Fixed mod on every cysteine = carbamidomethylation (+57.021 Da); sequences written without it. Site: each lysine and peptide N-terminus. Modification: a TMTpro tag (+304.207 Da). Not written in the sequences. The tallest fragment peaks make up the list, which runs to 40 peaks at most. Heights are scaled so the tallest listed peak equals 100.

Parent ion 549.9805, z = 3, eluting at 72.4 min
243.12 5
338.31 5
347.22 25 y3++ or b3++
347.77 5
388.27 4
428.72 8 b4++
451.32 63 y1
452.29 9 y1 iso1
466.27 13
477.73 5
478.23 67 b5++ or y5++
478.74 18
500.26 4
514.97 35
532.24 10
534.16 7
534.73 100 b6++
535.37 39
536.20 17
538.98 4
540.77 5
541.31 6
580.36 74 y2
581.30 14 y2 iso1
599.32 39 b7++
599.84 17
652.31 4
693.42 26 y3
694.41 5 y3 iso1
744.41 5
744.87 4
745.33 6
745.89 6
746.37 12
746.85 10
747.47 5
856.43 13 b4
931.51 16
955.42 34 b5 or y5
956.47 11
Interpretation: CIDYVIEK
Conf.: 99%
Calculated monoisotopic mass: 1646.9199 Da | Mass error: -0.1 ppm | Intensity explained: 63% | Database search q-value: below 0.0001 | Protein match: Phosphoserine aminotransferase (serC, A0A291QAX7) | Position in protein: 364-371

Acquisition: Species of origin: Streptomyces formicae. Proteolytic enzyme: trypsin. Spectra were recorded on Orbitrap Eclipse using CID fragmentation. The fragment scans are low resolution (about ±0.5 m/z).